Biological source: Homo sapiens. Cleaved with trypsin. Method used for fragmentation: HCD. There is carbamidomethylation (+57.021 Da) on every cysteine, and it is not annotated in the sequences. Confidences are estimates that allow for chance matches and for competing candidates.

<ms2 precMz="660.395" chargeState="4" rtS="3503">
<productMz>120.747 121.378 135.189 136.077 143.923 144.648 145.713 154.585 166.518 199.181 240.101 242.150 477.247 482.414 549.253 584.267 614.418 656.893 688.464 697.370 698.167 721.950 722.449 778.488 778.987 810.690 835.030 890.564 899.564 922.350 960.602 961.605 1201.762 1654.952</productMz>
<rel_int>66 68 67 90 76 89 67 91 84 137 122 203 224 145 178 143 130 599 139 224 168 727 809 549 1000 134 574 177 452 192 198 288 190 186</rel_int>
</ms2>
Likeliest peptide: QKQSELQQLILQQIAFKNLVLR - tentative
Peak annotations:
* 477.247 = b8-NH3(2+)
* 584.267 = b5-NH3
* 656.893 = y11-NH3(2+)
* 721.950 = y12(2+)
* 722.449 = y12(2+) M+1
* 778.488 = y13(2+)
* 778.987 = y13(2+) M+1
* 835.030 = y14(2+)
* 960.602 = y8
* 1201.762 = y10